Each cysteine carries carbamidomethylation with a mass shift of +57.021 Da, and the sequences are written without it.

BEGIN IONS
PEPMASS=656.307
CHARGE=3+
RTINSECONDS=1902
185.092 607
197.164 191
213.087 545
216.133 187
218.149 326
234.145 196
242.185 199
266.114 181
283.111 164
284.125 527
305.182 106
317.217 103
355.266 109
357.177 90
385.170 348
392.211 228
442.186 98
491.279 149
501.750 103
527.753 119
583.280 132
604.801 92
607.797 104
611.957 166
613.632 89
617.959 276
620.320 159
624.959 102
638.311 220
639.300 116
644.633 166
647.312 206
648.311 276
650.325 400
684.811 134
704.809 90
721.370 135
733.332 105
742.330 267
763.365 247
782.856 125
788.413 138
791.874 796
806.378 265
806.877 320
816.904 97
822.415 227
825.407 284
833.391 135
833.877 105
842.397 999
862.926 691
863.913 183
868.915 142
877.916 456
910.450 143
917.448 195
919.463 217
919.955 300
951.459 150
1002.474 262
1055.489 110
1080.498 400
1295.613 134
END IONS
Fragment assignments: 185.092 a2; 213.087 b2; 216.133 y2-H2O; 234.145 y2; 266.114 b3-H2O; 284.125 b3; 305.182 y3; 357.177 a4; 385.170 b4; 392.211 y4; 442.186 b5; 491.279 y5; 604.801 y11++; 617.959 y18+++; 620.320 y6; 648.311 y12++; 721.370 y7; 763.365 y14++; 782.856 y15-H2O++; 791.874 y15++; 822.415 y8; 833.391 y16-H2O++; 833.877 y16-NH3++; 842.397 y16++; 868.915 y17-H2O++; 877.916 y17++; 917.448 y18-H2O++; 951.459 y9; 1080.498 y10; 1295.613 y12
Best hit: DPATGTESKEETTEVSASK
Certainty: 99%
Alternative assignments: none close
Mods: none
Monoisotopic mass: 1965.9015 Da
Bonds covered: 16 of 18
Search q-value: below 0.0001
Protein: Minor histocompatibility antigen H13 (I79_008888, G3HEA9)
Location: 312-330
Organism: Cricetulus griseus

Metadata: organism=Cricetulus griseus. The sample: strain: CHO-K1 (monoclonal antibody producing); material: cells; medium: SFM-II; treatment: temperature shift to 31 °C. Cleavage enzyme: trypsin. How were the spectra acquired? On Orbitrap Eclipse, using HCD.